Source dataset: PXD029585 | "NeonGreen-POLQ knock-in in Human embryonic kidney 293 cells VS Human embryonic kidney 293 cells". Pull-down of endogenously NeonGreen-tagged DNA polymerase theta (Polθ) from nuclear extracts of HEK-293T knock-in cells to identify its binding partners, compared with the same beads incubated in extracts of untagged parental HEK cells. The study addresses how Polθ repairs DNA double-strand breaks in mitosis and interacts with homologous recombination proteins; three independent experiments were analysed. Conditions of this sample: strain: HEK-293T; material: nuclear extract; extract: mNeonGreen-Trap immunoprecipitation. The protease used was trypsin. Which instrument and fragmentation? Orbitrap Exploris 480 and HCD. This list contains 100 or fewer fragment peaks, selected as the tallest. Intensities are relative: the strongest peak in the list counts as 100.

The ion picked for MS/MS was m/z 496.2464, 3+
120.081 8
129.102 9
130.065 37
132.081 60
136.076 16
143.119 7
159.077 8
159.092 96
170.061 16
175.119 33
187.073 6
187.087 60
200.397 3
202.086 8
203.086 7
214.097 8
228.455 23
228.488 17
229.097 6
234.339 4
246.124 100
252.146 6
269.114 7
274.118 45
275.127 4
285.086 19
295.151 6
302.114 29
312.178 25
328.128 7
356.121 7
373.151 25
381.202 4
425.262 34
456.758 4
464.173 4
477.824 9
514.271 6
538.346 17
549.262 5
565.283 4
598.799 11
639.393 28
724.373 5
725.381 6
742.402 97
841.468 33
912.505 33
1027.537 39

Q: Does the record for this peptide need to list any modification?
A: No, none to report.

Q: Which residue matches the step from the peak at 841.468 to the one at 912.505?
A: The step is 71.037; alanine (A) has residue mass 71.037 and matches it.

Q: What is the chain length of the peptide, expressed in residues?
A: The peptide has 12 residues.

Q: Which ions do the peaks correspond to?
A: a(2) at 246.12, y(6) at 742.40, imm(W) at 159.09, b(2) at 274.12, y(9) at 1027.54, y(3) at 425.26, y(8) at 912.51, y(1) at 175.12, y(7) at 841.47, internal-WD at 302.11, y(5) at 639.39, internal-WDA at 373.15, y(2) at 312.18, y(4) at 538.35, y(10)-17^2 at 598.80, internal-DA-28 at 159.08, internal-VC at 203.09, y(9)^2 at 514.27, y(2)-17 at 295.15, y(6)-17 at 725.38, internal-DA at 187.07, y(8)^2 at 456.76

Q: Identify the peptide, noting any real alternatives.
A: SWWDAVCTLIHR, very high, 99%

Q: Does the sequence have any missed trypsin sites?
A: The peptide contains none.

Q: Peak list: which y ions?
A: y1, y2, y3, y4, y5, y6, y7, y8 and y9.

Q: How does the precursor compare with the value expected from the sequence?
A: Error -0.9 ppm vs. calculated m/z 496.2468.